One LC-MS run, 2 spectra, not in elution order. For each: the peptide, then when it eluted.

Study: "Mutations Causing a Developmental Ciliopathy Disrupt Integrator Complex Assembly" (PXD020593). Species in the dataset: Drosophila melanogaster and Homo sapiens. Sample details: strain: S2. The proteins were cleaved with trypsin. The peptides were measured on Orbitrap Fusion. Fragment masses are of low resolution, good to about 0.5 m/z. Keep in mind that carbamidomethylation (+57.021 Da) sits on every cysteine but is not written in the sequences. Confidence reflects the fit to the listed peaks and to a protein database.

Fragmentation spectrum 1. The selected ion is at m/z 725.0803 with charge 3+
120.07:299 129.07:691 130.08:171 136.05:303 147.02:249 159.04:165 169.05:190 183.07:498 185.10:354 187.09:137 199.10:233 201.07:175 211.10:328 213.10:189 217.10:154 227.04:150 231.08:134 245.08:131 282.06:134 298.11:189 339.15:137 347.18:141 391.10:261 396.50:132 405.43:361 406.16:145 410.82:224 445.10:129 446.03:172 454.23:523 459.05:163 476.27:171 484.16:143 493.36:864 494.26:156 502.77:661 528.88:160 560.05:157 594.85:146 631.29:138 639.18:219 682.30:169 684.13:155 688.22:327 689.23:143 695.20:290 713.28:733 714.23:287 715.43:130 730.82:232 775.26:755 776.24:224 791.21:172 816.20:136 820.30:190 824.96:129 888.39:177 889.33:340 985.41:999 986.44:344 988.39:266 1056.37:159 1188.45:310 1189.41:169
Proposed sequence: KPITDSAPPPLAPLSGANVVTK
P(correct): 0.99
Annotated peaks: 147.02 (y1), 347.18 (y3), 446.03 (y4), 631.29 (y6), 688.22 (y7), 775.26 (y8), 888.39 (y9), 985.41 (y10), 493.36 (y10^2), 1056.37 (y11), 528.88 (y11^2), 682.30 (y14^2), 730.82 (y15^2), 339.15 (b3), 713.28 (b7), 405.43 (b8^2), 454.23 (b9^2), 502.77 (b10^2), 1188.45 (b12), 594.85 (b12^2), 695.20 (b7-H2O), 889.33 (b9-H2O), 689.23 (y7 isotope), 714.23 (b7 isotope), 776.24 (y8 isotope), 986.44 (y10 isotope), 1189.41 (b12 isotope)
RT: 22.9 min

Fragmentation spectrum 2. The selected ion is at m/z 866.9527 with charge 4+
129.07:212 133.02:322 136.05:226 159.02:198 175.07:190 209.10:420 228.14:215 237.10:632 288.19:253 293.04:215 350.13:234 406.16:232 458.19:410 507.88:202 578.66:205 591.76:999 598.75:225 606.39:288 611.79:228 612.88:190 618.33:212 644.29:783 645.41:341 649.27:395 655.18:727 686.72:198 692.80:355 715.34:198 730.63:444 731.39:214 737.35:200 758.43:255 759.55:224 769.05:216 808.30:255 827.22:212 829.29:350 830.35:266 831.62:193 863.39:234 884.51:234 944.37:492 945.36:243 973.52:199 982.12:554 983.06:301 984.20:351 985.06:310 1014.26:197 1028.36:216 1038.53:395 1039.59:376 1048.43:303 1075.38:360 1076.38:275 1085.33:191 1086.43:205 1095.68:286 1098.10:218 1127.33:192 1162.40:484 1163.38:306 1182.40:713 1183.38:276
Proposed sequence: HVILGTQQFKPHEFATQINLSMDNAWGILR
P(correct): 0.99
Annotated peaks: 175.07 (y1), 288.19 (y2), 458.19 (y4), 644.29 (y5), 715.34 (y6), 829.29 (y7), 944.37 (y8), 1075.38 (y9), 1162.40 (y10), 863.39 (y22^3), 237.10 (b2), 350.13 (b3), 758.43 (b13^2), 578.66 (b15^3), 982.12 (b17^2), 655.18 (b17^3), 1038.53 (b18^2), 692.80 (b18^3), 1095.68 (b19^2), 730.63 (b19^3), 1086.43 (b19-H2O^2), 209.10 (a2), 159.02 (Imm-W), 645.41 (y5 isotope), 945.36 (y8 isotope), 1076.38 (y9 isotope), 1163.38 (y10 isotope)
RT: 29.9 min